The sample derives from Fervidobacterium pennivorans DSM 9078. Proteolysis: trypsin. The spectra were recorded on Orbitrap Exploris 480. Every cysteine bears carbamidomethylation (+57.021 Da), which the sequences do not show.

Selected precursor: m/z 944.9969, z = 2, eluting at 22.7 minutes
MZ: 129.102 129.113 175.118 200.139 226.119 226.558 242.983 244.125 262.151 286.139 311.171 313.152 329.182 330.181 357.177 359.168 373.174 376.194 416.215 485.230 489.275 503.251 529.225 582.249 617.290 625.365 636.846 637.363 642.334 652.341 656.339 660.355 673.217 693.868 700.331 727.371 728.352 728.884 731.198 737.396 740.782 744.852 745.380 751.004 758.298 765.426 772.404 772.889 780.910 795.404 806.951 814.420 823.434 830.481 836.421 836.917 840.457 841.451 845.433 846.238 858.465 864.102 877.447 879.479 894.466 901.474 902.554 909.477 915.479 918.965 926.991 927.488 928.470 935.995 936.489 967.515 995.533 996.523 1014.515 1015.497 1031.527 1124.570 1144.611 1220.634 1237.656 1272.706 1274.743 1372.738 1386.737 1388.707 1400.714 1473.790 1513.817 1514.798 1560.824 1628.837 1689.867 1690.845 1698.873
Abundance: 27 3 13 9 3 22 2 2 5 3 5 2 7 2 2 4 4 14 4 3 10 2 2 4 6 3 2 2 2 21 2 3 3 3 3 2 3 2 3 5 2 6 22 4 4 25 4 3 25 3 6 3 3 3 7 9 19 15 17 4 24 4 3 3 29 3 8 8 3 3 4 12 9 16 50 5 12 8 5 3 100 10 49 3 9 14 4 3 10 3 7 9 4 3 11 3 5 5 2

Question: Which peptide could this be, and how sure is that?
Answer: {"AKESSNKIHELYINSR": "confident"}

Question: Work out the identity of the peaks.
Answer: {"1031.527": "y(8)", "936.489": "parent-17(2+)", "1144.611": "y(9)", "894.466": "y(7)", "780.910": "y(13)(2+)", "765.426": "y(6)", "858.465": "b(8)", "745.380": "b(7)", "652.341": "y(5)", "840.457": "b(8)-18", "845.433": "y(14)(2+)", "935.995": "parent-18(2+)", "841.451": "b(8)-17", "376.194": "y(3)", "1272.706": "y(10)", "175.118": "y(1)", "995.533": "b(9)", "1560.824": "y(13)", "1386.737": "y(11)", "489.275": "y(4)", "1124.570": "b(10)", "200.139": "b(2)", "1473.790": "y(12)", "836.917": "y(14)-17(2+)", "1237.656": "b(11)", "909.477": "y(15)(2+)", "1400.714": "b(12)", "836.421": "y(14)-18(2+)", "329.182": "b(3)", "617.290": "b(6)", "737.396": "y(12)(2+)", "262.151": "y(2)", "1689.867": "y(14)", "311.171": "b(3)-18", "1014.515": "y(8)-17", "772.404": "y(13)-17(2+)", "359.168": "y(3)-17", "1513.817": "b(13)", "416.215": "b(4)", "728.352": "b(7)-17", "129.113": "imm(R)", "1220.634": "b(11)-17", "814.420": "b(14)(2+)", "693.868": "y(11)(2+)", "485.230": "b(5)-18", "877.447": "y(7)-17", "727.371": "b(7)-18", "728.884": "y(12)-17(2+)", "503.251": "b(5)"}

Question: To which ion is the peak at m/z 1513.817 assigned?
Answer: For m/z 1513.817, the assignment is b(13): the first 13 residues (AKESSNKIHELYI), charge 1+.

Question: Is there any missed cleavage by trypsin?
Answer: 2 in total, after K2 and K7.

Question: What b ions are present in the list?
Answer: b2, b3, b4, b5, b6, b7, b8, b9, b10, b11, b12, b13 and b14.

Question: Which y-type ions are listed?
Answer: y1, y2, y3, y4, y5, y6, y7, y8, y9, y10, y11, y12, y13, y14 and y15.